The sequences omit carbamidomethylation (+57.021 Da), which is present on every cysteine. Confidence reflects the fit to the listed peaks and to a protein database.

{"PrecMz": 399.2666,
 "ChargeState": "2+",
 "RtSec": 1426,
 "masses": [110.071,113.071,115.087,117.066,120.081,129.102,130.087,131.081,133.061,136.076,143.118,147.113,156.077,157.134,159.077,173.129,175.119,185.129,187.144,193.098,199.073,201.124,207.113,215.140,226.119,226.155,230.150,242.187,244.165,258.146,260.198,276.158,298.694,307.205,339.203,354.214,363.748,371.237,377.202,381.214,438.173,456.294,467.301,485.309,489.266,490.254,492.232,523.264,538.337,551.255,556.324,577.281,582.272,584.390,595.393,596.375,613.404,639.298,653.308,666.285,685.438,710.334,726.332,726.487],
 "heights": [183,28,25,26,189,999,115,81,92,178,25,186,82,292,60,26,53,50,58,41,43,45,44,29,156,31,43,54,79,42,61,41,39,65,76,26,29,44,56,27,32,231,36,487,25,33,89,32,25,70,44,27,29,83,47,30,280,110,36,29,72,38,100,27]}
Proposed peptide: ALKPQIK - 98%
Formula: C37H68N10O9
Theoretical neutral mass: 796.5171 Da
Share of listed intensity explained: 49%
Backbone bonds with an ion: 5 of 6
Observed mass: 796.519 Da
Peptide ends: one end was not made by the enzyme
Peak annotations:
147.113 → y(1) +K
260.198 → y(2) +I
485.309 → y(4) +PQ
613.404 → y(5) +K
307.205 → y(5)++
726.487 → y(6) +L
363.748 → y(6)++
185.129 → b(2) +AL
538.337 → b(5) +KPQ
129.102 → y(1)-H2O
130.087 → y(1)-NH3
242.187 → y(2)-H2O
467.301 → y(4)-H2O
596.375 → y(5)-NH3
298.694 → y(5)-NH3++
157.134 → a(2)
339.203 → internal PQI
354.214 → internal KPQ

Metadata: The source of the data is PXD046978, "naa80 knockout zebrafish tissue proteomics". Material from Danio rerio was analysed. Recorded for this sample: material: gut; genotype: wild type. Digest: trypsin. Acquisition details: instrument Orbitrap Exploris 480, fragmentation HCD.